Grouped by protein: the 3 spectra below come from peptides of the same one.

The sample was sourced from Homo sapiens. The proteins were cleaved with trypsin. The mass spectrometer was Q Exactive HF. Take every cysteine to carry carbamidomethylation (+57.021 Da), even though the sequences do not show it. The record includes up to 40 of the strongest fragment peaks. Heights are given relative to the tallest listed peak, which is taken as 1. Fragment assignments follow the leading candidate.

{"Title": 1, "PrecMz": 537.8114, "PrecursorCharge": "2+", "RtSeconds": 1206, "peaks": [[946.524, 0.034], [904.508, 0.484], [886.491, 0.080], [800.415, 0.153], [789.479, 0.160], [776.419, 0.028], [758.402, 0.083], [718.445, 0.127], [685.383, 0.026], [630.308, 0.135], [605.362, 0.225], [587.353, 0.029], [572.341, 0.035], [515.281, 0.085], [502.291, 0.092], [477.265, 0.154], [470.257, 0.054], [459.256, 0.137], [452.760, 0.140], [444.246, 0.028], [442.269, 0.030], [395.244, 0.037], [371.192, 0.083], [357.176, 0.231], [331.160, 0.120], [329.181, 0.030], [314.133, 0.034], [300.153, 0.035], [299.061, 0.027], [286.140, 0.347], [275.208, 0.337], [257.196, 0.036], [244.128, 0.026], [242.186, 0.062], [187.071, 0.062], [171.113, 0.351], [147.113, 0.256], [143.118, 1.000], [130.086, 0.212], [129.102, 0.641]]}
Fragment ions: 147.113 [y1 +K], 275.208 [y2 +K], 477.265 [y4 +SD], 605.362 [y5 +K], 718.445 [y6 +L], 789.479 [y7 +A], 395.244 [y7²⁺], 904.508 [y8 +D], 452.760 [y8²⁺], 502.291 [y9²⁺ +V], 171.113 [b2 +AV], 286.140 [b3 +D], 357.176 [b4 +A], 470.257 [b5 +L], 685.383 [b7 +KS], 800.415 [b8 +D], 129.102 [y1-H2O], 130.086 [y1-NH3], 257.196 [y2-H2O], 459.256 [y4-H2O], 587.353 [y5-H2O], 886.491 [y8-H2O], 444.246 [y8-NH3²⁺], 143.118 [a2], 329.181 [a4], 442.269 [a5], 187.071 [internal DA], 242.186 [internal LK], 244.128 [internal DK], 300.153 [internal DAL], 331.160 [internal KSD]
Match: AVDALKSDKK 0.99

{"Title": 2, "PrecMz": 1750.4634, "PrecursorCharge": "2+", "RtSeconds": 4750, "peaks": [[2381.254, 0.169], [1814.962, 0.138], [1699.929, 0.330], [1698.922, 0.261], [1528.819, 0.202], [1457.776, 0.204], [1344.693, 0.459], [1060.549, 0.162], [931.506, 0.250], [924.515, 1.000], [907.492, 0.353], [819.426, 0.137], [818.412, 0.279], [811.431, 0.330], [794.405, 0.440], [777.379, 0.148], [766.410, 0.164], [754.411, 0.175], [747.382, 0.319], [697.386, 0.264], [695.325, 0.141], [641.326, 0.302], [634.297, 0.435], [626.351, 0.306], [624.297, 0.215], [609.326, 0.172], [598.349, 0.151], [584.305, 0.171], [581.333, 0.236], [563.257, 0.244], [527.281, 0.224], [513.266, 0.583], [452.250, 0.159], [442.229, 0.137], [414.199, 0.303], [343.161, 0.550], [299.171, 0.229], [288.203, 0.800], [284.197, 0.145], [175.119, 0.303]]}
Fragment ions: 175.119 [y1 +R], 288.203 [y2 +I], 563.257 [y4 +CD], 634.297 [y5 +A], 747.382 [y6 +L], 818.412 [y7 +A], 931.506 [y8 +L], 1060.549 [y9 +E], 1344.693 [y13], 1457.776 [y14 +L], 1528.819 [y15 +A], 1698.922 [y17 +GL], 284.197 [b3 +AVI], 513.266 [b5 +ND], 626.351 [b6 +I], 697.386 [b7 +A], 811.431 [b8 +N], 924.515 [b9 +L], 609.326 [b6-NH3], 794.405 [b8-NH3], 299.171 [internal IAN], 343.161 [internal IND], 414.199 [internal NDIA], 442.229 [internal VIND], 1699.929 [y17 isotope]
Match: AVINDIANLPVPTIAAIDGLALGGGLELALACDIR 0.99

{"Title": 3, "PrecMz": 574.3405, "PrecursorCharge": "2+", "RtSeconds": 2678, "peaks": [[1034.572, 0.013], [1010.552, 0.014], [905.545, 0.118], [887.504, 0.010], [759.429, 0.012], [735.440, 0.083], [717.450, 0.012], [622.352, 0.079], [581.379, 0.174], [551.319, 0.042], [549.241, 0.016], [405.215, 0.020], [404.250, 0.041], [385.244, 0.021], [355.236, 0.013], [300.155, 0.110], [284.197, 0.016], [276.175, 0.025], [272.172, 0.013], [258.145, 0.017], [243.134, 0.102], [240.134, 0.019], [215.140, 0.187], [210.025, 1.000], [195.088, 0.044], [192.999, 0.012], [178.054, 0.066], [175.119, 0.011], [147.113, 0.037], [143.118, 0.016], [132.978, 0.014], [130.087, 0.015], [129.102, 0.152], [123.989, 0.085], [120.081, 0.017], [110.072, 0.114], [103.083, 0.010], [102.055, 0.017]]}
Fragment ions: 147.113 [y1 +K], 404.250 [y3 +KE], 551.319 [y4 +F], 622.352 [y5 +A], 735.440 [y6 +L], 905.545 [y8 +GL], 243.134 [b2 +LE], 300.155 [b3 +G], 129.102 [y1-H2O], 130.087 [y1-NH3], 258.145 [y2-H2O], 215.140 [a2], 284.197 [internal GLL], 355.236 [internal GLLA], 405.215 [internal FKE], 102.055 [immonium E], 120.081 [immonium F]
Match: LEGLLAFKEK 0.99

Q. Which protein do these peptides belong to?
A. Methylglutaconyl-CoA hydratase, mitochondrial (AUH, Q13825).

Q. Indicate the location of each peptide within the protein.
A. AVDALKSDKK (114-123), AVINDIANLPVPTIAAIDGLALGGGLELALACDIR (163-197), LEGLLAFKEK (322-331).

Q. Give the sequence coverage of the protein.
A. Coverage by residue: 55 of 339 (16%).